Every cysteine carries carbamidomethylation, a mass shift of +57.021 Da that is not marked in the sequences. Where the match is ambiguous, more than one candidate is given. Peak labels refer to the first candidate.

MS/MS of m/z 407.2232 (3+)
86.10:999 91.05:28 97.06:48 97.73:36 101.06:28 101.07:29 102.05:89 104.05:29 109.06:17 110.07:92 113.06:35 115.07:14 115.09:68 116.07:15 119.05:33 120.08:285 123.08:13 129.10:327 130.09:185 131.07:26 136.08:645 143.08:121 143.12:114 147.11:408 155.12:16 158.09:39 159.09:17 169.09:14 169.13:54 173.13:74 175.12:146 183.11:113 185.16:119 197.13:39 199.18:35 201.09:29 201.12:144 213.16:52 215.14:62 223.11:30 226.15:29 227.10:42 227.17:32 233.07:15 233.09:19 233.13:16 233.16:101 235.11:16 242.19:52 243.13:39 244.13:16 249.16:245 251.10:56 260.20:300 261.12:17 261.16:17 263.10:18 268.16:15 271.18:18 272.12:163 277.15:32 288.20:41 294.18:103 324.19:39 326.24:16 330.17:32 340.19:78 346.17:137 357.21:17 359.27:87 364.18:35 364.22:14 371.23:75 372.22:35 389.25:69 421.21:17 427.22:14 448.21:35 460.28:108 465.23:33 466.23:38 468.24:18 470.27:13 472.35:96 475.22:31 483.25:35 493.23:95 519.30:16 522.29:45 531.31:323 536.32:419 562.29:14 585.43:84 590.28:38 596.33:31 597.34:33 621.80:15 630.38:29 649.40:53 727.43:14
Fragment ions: y1 at 147.11, y2 at 260.20, y4 at 460.28, y5 at 531.31, y6 at 630.38, y7 at 727.43, y7^2 at 364.22, b2 at 251.10, b3 at 364.18, b4 at 493.23, b5 at 590.28, y1-18 at 129.10, y1-17 at 130.09, y2-18 at 242.19, y3-18 at 371.23, b2-18 at 233.09, b3-18 at 346.17, b4-18 at 475.22, a2 at 223.11, a4 at 465.23, a5 at 562.29, internal AA-28 at 115.09, internal AA at 143.08, internal PV-28 at 169.13, internal SL-28 at 173.13, internal SL-18 at 183.11, internal PV at 197.13, internal AE at 201.09, internal SL at 201.12, internal LE-28 at 215.14, internal EP at 227.10, internal LE at 243.13, internal PVA at 268.16, internal AAE at 272.12, internal SLE at 330.17, internal LEP at 340.19, internal SLEP at 427.22, internal PVAAE at 468.24, Imm-L/I at 86.10, Imm-E at 102.05, Imm-Y at 136.08
Best match: YSLEPVAAELK
Estimated probability: 99%
Alternative assignments: none close
PTMs: none
Monoisotopic mass: 1218.6496 Da
Precursor mass error: -1.5 ppm
Matched intensity: 62%
Bonds covered: 8 of 10
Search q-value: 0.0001
Source protein: Phosphoglycerate kinase 1 (Pgk1, P09411)
Location: 76-86
Order taken from the database: Y1-S2, A8-E9

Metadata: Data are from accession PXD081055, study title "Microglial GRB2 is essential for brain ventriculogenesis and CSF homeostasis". The sample under study is from Mus musculus. Enzyme used for proteolysis: trypsin. Measured on Q Exactive Plus (HCD).